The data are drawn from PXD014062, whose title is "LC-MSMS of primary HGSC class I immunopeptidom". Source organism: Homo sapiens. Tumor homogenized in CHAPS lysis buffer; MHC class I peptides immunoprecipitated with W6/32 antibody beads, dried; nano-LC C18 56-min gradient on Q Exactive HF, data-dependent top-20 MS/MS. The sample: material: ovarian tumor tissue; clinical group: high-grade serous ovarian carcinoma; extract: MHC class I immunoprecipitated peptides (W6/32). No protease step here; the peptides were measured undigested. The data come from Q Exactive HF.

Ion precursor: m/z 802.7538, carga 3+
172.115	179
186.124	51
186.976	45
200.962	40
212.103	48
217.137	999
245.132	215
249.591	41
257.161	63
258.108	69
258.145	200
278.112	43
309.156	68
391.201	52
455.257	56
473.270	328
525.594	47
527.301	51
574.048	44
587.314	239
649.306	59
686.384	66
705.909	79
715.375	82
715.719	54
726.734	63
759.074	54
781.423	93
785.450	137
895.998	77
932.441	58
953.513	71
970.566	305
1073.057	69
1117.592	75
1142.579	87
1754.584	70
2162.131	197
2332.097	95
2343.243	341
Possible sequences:
1. MIEQNTKSPLFM(ox)GKVVNPTQK: 99%
Modified residues: oxidation on M12 | Matched intensity: 70% | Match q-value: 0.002 | Source protein: Alpha-1-antitrypsin (SERPINA1, P01009) | Measured neutral mass: 2405.240 Da | Stretches of unproven order: E3-N5, T6-K7, P9-L10, G13-K14, P18-K21
Marked peaks: {"473.270": "y4", "587.314": "y5", "686.384": "y6", "785.450": "y7", "970.566": "y9", "1117.592": "y10", "781.423": "y14++", "895.998": "y16++", "2162.131": "y19", "759.074": "y20+++", "245.132": "b2", "932.441": "b8", "1142.579": "b10", "257.161": "y2-H2O", "258.145": "y2-NH3", "455.257": "y4-H2O", "1073.057": "y19-NH3++", "217.137": "a2", "186.124": "internal GK", "212.103": "internal NP", "258.108": "internal EQ"}